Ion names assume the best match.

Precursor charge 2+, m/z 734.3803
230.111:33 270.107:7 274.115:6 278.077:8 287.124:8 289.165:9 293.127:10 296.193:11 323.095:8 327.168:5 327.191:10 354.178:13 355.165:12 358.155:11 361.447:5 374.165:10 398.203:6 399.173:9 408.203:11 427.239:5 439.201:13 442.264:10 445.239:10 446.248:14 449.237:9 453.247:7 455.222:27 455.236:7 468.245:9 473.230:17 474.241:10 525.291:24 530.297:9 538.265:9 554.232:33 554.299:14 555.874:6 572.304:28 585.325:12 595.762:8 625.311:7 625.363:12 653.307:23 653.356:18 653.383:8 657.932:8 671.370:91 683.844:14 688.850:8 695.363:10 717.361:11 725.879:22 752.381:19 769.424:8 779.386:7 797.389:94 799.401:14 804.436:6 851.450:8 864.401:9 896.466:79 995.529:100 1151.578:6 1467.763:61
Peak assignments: 995.529 (y9) | 797.389 (y7) | 671.370 (b7) | 896.466 (y8) | 1467.763 (precursor) | 230.111 (b2) | 554.232 (PDGFH internal) | 572.304 (b6) | 455.222 (b5-H2O) | 725.879 (precursor-NH3^2) | 653.356 (b7-H2O) | 473.230 (b5) | 554.299 (b6-H2O) | 296.193 (VVP internal) | 374.165 (b4) | 445.239 (a5) | 779.386 (y7-H2O) | 270.107 (b3-NH3)
Suggested sequence: TQGSVVVPDGFHPK [90%]
Formula: C66H102N18O20
Monoisotopic mass: 1466.7518 Da
Precursor error: -3.9 ppm
Intensity explained: 59%
Backbone bonds with an ion: 5 of 13
Taxon: Saccharomyces cerevisiae
Precursor neutral mass: 1466.746 Da
Residues whose order the peaks leave open: T1-Q2, G3-S4, P8-K14

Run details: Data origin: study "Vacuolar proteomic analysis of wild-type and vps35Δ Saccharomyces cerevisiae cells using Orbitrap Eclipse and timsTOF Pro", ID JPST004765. Taxon: Saccharomyces cerevisiae. Sample conditions: strain: BY4741; material: isolated vacuoles; genotype: wild type; time: stationary phase. Digest: trypsin.